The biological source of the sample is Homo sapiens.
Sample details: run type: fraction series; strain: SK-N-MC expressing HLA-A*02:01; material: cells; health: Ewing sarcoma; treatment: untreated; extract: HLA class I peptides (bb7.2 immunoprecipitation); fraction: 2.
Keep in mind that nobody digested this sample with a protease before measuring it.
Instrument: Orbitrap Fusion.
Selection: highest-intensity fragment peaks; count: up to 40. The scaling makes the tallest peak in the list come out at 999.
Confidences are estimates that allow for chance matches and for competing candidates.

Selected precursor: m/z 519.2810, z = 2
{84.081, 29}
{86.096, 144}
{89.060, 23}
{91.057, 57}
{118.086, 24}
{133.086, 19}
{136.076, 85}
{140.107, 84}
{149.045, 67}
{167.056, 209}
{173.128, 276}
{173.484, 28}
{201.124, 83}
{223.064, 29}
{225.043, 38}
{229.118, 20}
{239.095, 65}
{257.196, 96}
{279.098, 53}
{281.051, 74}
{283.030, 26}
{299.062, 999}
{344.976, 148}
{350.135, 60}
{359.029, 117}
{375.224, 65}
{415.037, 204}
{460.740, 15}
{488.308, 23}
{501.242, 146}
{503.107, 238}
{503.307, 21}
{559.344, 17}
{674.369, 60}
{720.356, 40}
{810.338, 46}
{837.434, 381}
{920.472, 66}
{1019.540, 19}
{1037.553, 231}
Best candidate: SIYDAIKEV
Confidence: confident
Lower-ranked matches: none in contention
Elemental formula: C47H76N10O16 | Calculated monoisotopic mass: 1036.5441 Da | Error: +3.2 ppm | Matched intensity: 36% | Taxon: Homo sapiens | Residues whose order the peaks leave open: S1-I2, K7-E8
What each peak is: Imm-K-NH3 at 84.081; Imm-L/I at 86.096; y1+ at 118.086; Imm-Y at 136.076; a2+ at 173.128; b2+ at 201.124; y2-H2O+ at 229.118; internal YDA at 350.135; y3+ at 375.224; b8++ at 460.740; y4+ at 488.308; y5+ at 559.344; y6+ at 674.369; y7+ at 837.434; b8+ at 920.472; prec+ at 1037.553